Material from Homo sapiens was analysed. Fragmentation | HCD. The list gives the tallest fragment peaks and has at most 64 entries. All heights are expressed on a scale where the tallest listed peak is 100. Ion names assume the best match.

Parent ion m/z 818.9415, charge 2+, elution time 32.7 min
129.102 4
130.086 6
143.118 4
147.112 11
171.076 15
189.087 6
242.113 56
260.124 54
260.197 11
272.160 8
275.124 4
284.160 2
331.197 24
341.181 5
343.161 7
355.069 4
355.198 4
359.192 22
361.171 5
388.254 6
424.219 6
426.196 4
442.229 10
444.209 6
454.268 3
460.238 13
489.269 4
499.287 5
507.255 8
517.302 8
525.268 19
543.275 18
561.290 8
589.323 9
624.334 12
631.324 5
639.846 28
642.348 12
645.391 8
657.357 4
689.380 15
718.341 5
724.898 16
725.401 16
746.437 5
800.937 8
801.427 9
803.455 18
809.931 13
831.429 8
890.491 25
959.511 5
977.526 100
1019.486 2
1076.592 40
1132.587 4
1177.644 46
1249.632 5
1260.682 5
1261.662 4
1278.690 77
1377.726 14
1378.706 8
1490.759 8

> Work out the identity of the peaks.
ion	m/z
y1-18	129.102
y1-17	130.086
y1	147.112
b2-18	171.076
b2	189.087
b3-18	242.113
b3	260.124
y2	260.197
internal TAV	272.160
a4	331.197
b4-18	341.181
b4	359.192
y3	388.254
b5-18	442.229
b5	460.238
y9^2	489.269
y4-18	499.287
y4	517.302
b6-18	543.275
b6	561.290
y11^2	589.323
y12^2	639.846
b7-18	642.348
y5	645.391
y13^2	689.380
y14^2	724.898
y14^2 M+1	725.401
y6	746.437
y7	803.455
p-18^2	809.931
y8	890.491
y9-18	959.511
y9	977.526
y10	1076.592
y11	1177.644
b13	1249.632
y12-18	1260.682
y12-17	1261.662
y12	1278.690
b15	1490.759

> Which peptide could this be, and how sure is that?
STAVTTVSSGTKEQIK, 99%